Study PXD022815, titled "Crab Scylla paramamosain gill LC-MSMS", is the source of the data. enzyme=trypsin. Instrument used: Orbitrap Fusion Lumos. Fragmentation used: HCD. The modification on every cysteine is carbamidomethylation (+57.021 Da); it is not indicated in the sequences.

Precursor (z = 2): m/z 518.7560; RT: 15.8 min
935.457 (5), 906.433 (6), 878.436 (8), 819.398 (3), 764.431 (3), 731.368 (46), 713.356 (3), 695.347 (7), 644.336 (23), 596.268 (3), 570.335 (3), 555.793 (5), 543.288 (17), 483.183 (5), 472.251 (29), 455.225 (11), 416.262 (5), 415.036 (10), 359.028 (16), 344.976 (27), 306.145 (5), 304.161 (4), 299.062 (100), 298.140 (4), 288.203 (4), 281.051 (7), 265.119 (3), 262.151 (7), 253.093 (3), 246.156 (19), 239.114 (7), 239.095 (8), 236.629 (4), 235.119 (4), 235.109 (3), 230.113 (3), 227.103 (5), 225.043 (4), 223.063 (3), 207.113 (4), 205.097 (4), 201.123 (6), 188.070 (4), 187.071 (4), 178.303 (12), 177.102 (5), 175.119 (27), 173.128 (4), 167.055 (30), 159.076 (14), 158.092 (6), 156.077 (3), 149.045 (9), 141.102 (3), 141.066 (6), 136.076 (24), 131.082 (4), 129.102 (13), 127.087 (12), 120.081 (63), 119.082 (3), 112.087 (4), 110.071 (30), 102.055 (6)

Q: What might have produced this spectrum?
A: TGFSTAPEAR
Estimated confidence: 99%

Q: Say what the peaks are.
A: 102.06 immonium E | 112.09 immonium R-NH3 | 120.08 immonium F | 131.08 a2 | 141.07 b2-H2O | 158.09 y1-NH3 | 159.08 b2 | 175.12 y1 | 246.16 y2 | 298.14 int(APE) | 306.15 b3 | 455.23 y4-NH3 | 472.25 y4 | 543.29 y5 | 644.34 y6 | 713.36 y7-H2O | 731.37 y7 | 878.44 y8 | 935.46 y9

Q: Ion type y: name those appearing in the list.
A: y1, y2, y4, y5, y6, y7, y8 and y9.

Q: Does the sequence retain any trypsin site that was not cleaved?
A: Zero missed sites.